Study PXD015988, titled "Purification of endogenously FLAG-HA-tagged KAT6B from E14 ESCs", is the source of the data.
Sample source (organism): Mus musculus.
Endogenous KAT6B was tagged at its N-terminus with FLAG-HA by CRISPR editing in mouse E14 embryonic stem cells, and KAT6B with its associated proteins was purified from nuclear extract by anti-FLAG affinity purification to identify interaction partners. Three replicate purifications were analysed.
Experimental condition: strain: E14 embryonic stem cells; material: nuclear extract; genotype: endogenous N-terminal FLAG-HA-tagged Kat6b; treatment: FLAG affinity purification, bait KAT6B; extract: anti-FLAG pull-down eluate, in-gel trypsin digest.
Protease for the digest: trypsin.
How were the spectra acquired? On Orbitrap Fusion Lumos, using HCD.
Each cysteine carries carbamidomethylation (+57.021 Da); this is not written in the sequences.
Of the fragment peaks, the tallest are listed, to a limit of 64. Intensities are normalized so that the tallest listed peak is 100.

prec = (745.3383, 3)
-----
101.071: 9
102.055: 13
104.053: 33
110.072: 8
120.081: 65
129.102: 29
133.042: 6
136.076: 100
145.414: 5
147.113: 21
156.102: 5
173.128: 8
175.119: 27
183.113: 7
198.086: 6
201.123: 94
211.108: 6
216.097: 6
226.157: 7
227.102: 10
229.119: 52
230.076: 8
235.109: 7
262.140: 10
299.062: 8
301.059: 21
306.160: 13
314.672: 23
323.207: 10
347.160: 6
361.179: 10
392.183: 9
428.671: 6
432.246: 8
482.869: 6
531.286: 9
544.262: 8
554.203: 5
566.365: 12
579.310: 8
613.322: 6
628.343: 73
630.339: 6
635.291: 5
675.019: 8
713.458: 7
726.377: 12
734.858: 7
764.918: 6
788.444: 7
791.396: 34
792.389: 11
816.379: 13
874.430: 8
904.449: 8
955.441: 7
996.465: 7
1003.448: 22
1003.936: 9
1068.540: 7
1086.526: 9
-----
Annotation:
m/z 147.113: y1
m/z 262.140: y2
m/z 432.246: y4
m/z 579.310: y5
m/z 726.377: y6
m/z 955.441: y8
m/z 1068.540: y9
m/z 734.858: y12++
m/z 816.379: y13++
m/z 1003.448: y16++
m/z 229.119: b2
m/z 129.102: y1-H2O
m/z 211.108: b2-H2O
m/z 102.055: a1
m/z 201.123: a2
m/z 230.076: internal-ND
m/z 101.071: imm(Q)
m/z 104.053: imm(M)
m/z 120.081: imm(F)
m/z 136.076: imm(Y)
ID: EVMQDYRDEINDFFAVDK
Chance of being right: 0.99
Mods: none | Formula: C98H144N24O34S | Theoretical neutral mass: 2232.9997 Da | Precursor error: -3.0 ppm | Intensity explained: 53% | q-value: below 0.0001 | Measured neutral mass: 2232.993 Da | Residues the ladder does not order: E1-V2, M3-D5, R7-E9, N11-D12, A15-V16